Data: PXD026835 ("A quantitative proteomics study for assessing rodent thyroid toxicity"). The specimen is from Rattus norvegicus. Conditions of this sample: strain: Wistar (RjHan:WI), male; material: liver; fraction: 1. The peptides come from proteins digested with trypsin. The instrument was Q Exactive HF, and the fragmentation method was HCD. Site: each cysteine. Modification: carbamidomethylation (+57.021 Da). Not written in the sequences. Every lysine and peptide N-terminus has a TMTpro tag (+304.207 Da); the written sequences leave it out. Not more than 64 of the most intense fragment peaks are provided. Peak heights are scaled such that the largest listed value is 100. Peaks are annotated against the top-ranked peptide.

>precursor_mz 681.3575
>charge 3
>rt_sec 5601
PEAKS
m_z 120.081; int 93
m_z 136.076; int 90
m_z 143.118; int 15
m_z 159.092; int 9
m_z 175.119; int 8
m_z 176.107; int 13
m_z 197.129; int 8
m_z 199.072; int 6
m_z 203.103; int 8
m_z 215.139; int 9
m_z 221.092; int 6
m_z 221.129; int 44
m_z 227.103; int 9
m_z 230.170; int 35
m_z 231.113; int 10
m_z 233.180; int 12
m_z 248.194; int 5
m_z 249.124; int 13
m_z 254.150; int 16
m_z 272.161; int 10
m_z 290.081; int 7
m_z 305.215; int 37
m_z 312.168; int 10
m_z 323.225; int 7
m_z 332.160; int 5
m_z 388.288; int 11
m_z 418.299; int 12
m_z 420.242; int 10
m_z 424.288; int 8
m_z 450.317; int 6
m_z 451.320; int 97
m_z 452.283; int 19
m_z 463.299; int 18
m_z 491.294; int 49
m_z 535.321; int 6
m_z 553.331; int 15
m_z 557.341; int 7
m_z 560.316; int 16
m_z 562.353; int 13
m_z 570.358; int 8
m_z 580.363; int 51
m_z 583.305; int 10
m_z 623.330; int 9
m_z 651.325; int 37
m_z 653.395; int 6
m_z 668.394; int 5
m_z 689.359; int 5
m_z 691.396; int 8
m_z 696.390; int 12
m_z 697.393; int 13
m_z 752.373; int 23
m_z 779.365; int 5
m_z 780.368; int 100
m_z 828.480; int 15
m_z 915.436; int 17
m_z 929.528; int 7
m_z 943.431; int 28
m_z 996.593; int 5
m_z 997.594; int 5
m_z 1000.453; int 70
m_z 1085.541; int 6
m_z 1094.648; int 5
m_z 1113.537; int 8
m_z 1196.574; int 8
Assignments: {"451.320": "y1 +K", "580.363": "y2 +E", "828.480": "y4 +FT", "929.528": "y5 +T", "491.294": "b1 +W", "651.325": "b2 +C", "780.368": "b3 +E", "943.431": "b4 +Y", "1000.453": "b5 +G", "1113.537": "b6 +L", "562.353": "y2-H2O", "1196.574": "b7-H2O", "463.299": "a1", "623.330": "a2", "752.373": "a3", "915.436": "a4", "1085.541": "a6", "197.129": "int(LT-H2O)", "215.139": "int(LT)", "221.092": "int(YG)", "221.129": "int(TF-CO)", "231.113": "int(TF-H2O)", "249.124": "int(TF)", "254.150": "int(GLT-H2O)", "272.161": "int(GLT)", "290.081": "int(CE)", "120.081": "immonium F", "136.076": "immonium Y", "159.092": "immonium W", "305.215": "tag ion"}
Shortlist: {"WCEYGLTFTEK": "99%"}
Modified residues: only the fixed ones | Monoisotopic mass: 2041.0476 Da | Precursor mass error: +1.5 ppm | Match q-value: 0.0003 | Protein match: Non-selective voltage-gated ion channel VDAC2 (Vdac2, P81155) | Residues: 76-86 | Species: Rattus norvegicus | Stretches of unproven order: F8-T9